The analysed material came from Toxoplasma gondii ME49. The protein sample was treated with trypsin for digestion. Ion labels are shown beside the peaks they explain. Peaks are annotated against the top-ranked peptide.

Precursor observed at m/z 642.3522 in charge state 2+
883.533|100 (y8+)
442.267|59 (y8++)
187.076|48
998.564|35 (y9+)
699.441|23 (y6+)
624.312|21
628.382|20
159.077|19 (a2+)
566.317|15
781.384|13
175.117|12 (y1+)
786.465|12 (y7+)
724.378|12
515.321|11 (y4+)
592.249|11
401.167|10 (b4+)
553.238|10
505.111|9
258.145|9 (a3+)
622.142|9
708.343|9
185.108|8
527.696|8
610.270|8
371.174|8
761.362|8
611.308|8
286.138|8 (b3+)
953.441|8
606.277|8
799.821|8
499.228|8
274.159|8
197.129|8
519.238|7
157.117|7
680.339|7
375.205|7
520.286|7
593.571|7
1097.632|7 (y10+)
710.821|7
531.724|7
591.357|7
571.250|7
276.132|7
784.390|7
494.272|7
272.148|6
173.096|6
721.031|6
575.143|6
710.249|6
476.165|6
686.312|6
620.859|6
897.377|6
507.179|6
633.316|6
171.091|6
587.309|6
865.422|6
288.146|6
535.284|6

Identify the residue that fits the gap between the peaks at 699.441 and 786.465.
Subtraction gives 87.024, which matches the residue mass of serine (S) (87.032).

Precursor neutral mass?
That works out to 1282.690 Da: (m/z − 1.00728) × 2.

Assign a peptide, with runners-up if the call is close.
  GEVDPSALIQVR (prob. 99%)

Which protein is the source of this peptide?
GYF domain-containing protein (TGME49_298610, A0A125YK80), residues 1352 to 1363.

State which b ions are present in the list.
b3 and b4.

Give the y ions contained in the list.
y1, y4, y6, y7, y8, y9 and y10.

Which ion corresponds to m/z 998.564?
m/z 998.564, ion y9+, the last 9 residues (DPSALIQVR), charge 1+.